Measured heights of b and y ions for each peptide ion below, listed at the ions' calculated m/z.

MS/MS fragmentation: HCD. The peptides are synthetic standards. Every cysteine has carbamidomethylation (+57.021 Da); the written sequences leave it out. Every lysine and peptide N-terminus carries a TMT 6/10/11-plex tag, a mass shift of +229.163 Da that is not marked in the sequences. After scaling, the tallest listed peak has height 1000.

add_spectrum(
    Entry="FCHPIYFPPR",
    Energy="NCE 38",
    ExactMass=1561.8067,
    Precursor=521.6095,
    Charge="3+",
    peaks=[(889.493,180,"y7"),(792.440,220,"y6"),(679.356,1000,"y5"),(674.328,680,"b3"),(646.328,400,"b8²⁺"),(537.269,670,"b2"),(524.268,60,"b6²⁺"),(516.293,340,"y4"),(445.250,50,"y7²⁺"),(442.736,110,"b5²⁺"),(386.194,80,"b4²⁺"),(377.239,240,"b1"),(369.224,440,"y3"),(337.668,320,"b3²⁺"),(272.172,70,"y2"),(185.116,10,"y3²⁺"),(175.119,190,"y1")]
)

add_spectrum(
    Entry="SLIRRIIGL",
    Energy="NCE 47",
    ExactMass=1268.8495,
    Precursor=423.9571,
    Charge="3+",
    peaks=[(699.471,190,"b4"),(571.393,60,"y5"),(543.370,330,"b3"),(541.374,40,"b7²⁺"),(484.832,50,"b6²⁺"),(477.335,90,"y8²⁺"),(430.286,1000,"b2"),(428.290,100,"b5²⁺"),(420.793,90,"y7²⁺"),(364.250,130,"y6²⁺"),(350.239,270,"b4²⁺"),(317.202,970,"b1"),(286.200,40,"y5²⁺"),(189.123,220,"y2"),(132.102,470,"y1")]
)

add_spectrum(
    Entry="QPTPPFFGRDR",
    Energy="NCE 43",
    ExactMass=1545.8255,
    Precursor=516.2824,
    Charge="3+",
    peaks=[(991.511,20,"y8"),(894.458,60,"y7"),(797.405,30,"y6"),(686.864,20,"b10²⁺"),(650.337,40,"y5"),(595.309,50,"y10²⁺"),(556.329,330,"b3"),(546.783,30,"y9²⁺"),(503.268,10,"y4"),(496.259,250,"y8²⁺"),(455.282,70,"b2"),(447.733,180,"y7²⁺"),(399.206,20,"y6²⁺"),(358.229,1000,"b1"),(325.672,20,"y5²⁺"),(290.146,50,"y2"),(252.138,10,"y4²⁺"),(175.119,430,"y1"),(120.081,150,"F immonium")]
)